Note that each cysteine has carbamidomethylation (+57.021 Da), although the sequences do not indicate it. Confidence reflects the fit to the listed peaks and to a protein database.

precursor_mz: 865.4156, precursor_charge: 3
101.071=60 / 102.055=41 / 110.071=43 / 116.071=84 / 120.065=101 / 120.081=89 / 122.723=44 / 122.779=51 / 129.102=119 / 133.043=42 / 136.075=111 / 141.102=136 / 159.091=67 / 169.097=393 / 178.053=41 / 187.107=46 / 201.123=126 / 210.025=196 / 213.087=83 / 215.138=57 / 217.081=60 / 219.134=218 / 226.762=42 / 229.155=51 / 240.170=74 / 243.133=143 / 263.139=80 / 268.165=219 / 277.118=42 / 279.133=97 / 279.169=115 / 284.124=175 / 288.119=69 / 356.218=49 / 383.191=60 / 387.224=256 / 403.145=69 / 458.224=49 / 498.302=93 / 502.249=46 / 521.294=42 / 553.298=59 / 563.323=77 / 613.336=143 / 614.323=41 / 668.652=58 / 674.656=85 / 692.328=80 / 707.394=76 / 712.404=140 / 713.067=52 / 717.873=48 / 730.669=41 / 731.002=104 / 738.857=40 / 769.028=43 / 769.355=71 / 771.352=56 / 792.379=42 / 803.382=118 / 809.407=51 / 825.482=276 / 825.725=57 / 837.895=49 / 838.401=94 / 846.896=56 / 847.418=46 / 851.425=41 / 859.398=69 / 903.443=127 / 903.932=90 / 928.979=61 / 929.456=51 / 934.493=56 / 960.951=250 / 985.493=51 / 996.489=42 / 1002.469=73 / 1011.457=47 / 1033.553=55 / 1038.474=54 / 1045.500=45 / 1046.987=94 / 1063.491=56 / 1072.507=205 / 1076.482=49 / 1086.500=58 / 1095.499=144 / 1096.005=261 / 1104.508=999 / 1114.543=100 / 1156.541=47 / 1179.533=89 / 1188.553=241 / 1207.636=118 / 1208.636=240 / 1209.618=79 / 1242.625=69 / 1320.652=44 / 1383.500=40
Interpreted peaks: y(1) 120.065 | y(2) 219.134 | y(4) 387.224 | y(5) 502.249 | b(4) 498.302 | b(5) 613.336 | b(6) 712.404 | b(7) 825.482 | b(9) 1114.543 | b(12) 2+ 738.857 | b(13) 2+ 803.382 | b(14) 2+ 846.896 | b(15) 2+ 903.443 | b(16) 2+ 960.951 | b(18) 2+ 1046.987 | b(19) 2+ 1104.508 | b(21) 2+ 1188.553 | y(2)-H2O 201.123 | y(8)-H2O 771.352 | b(14)-H2O 2+ 837.895 | b(17)-H2O 2+ 1002.469 | b(18)-NH3 2+ 1038.474 | b(19)-H2O 2+ 1095.499 | b(19)-NH3 2+ 1096.005 | b(21)-H2O 2+ 1179.533 | a(1) 102.055 | precursor-H2O 3+ 859.398 | internal PA-CO 141.102 | internal PA 169.097 | internal DP 213.087 | internal SE 217.081 | internal PAV 268.165 | internal ADP 284.124 | internal DTA 288.119 | internal DPAV 383.191 | internal DTAD 403.145 | immonium C(cam) 133.043 | b(14)-H2O 2+ isotope 838.401
Peptide: ERLVDVICEKM[+15.9949]SESLDTADPAVT
ID confidence: 99%
Formula: C107H180N28O42S2 | Theoretical neutral mass: 2593.2251 Da | Share of listed intensity explained: 56% | Bond coverage: 14 of 22 | Observed mass: 2593.225 Da | Order not fixed by the main ion series: E1-V4, C8-E9, K10-S12, T17-A18, P20-A21

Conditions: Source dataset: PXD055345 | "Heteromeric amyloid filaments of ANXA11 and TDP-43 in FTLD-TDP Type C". The biological material was derived from Homo sapiens. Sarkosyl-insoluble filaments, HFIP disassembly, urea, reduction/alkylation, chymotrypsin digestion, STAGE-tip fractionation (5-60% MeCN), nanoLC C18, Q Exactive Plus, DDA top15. Sample details: material: prefrontal cortex, sarkosyl-insoluble filament extract; clinical group: FTLD-TDP type C; extract: sarkosyl-insoluble, chymotrypsin digest; fraction: 2. Proteolytic enzyme: chymotrypsin. Which instrument and fragmentation? Q Exactive Plus and HCD.